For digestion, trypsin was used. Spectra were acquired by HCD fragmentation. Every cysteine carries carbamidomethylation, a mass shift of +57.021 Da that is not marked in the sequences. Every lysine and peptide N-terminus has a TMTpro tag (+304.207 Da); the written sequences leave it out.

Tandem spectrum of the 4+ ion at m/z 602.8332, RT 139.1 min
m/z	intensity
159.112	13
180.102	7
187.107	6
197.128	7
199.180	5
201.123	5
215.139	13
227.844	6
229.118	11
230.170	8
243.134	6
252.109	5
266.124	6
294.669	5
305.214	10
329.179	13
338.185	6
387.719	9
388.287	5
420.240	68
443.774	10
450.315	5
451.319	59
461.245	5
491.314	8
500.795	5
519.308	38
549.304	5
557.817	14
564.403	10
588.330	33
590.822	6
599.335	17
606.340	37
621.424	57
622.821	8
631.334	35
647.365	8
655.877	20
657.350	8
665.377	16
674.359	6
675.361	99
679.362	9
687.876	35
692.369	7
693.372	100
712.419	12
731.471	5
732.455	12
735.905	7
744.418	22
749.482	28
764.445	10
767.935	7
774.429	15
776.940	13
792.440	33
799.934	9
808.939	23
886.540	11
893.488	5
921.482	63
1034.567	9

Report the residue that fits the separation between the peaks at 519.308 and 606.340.
gap=87.032; residue=serine (S); residue mass=87.032

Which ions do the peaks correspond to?
451.319: y1 +K; 564.403: y2 +I; 621.424: y3 +G; 749.482: y4 +Q; 886.540: y5 +H; 443.774: y5++; 500.795: y6++ +N; 557.817: y7++ +N; 631.334: y8++ +M[Oxidation]; 687.876: y9++ +L; 744.418: y10++ +L; 808.939: y11++ +E; 420.240: b1 +D; 519.308: b2 +V; 606.340: b3 +S; 693.372: b4 +S; 792.440: b5 +V; 921.482: b6 +E; 1034.567: b7 +L; 731.471: y4-H2O; 732.455: y4-NH3; 549.304: y7-NH3++; 599.335: y8-CH4SO++; 622.821: y8-NH3++; 655.877: y9-CH4SO++; 679.362: y9-NH3++; 712.419: y10-CH4SO++; 735.905: y10-NH3++; 776.940: y11-CH4SO++; 799.934: y11-H2O++; 588.330: b3-H2O; 675.361: b4-H2O; 774.429: b5-H2O; 491.314: a2; 665.377: a4; 764.445: a5; 893.488: a6; 159.112: internal VS-CO; 187.107: internal VS; 201.123: internal VE-CO; 215.139: internal EL-CO; 229.118: internal VE; 243.134: internal EL; 252.109: internal NH; 266.124: internal HQ; 305.214: intact tag

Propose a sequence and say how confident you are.
DVSSVELLM[Oxidation]NNHQGIK
P(correct): 0.99
Alternatives: none in contention

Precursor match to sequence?
That is an error of +0.4 ppm, since the calculated m/z is 602.8329.